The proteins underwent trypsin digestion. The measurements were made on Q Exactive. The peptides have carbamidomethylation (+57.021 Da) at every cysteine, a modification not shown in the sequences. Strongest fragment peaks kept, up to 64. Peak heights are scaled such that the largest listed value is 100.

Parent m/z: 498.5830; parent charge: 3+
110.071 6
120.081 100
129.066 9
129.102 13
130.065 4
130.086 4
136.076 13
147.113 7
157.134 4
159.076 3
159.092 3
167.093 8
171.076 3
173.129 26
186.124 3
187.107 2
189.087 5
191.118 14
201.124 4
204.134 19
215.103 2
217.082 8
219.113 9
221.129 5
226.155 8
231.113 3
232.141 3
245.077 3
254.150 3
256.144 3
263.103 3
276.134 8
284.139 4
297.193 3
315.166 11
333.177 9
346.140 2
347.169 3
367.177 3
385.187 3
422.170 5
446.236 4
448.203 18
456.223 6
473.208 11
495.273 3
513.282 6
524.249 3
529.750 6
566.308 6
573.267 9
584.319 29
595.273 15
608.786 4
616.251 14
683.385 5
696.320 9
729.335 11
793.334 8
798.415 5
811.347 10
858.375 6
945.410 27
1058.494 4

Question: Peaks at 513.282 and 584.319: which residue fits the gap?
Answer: Measured gap 71.037 versus residue mass 71.037: a match to alanine (A).

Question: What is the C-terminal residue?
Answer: Lysine [K].

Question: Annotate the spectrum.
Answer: 120.08 (immonium F) | 129.10 (y1-H2O) | 130.09 (y1-NH3) | 147.11 (y1) | 159.09 (immonium W) | 167.09 (y3²⁺) | 186.12 (y2-H2O) | 187.11 (y2-NH3) | 189.09 (internal-DT-CO) | 204.13 (y2) | 215.10 (internal-VD) | 217.08 (internal-DT) | 226.16 (b2) | 245.08 (internal-DE) | 256.14 (internal-PW-CO) | 263.10 (internal-FD) | 284.14 (internal-PW) | 315.17 (y3-H2O) | 333.18 (y3) | 367.18 (internal-PWT-H2O) | 385.19 (internal-PWT) | 448.20 (y4) | 456.22 (internal-PWTA) | 495.27 (b4-H2O) | 513.28 (b4) | 566.31 (b5-H2O) | 584.32 (b5) | 595.27 (y5) | 683.39 (b6) | 696.32 (y6) | 793.33 (y7-H2O) | 798.42 (b7) | 811.35 (y7)

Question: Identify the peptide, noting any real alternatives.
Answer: KPWTAVDTFDEGK (0.99)

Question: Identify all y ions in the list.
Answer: y1, y2, y3, y4, y5, y6 and y7.

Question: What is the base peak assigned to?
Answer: m/z 120.081 is identified as immonium F, representing the immonium ion of phenylalanine.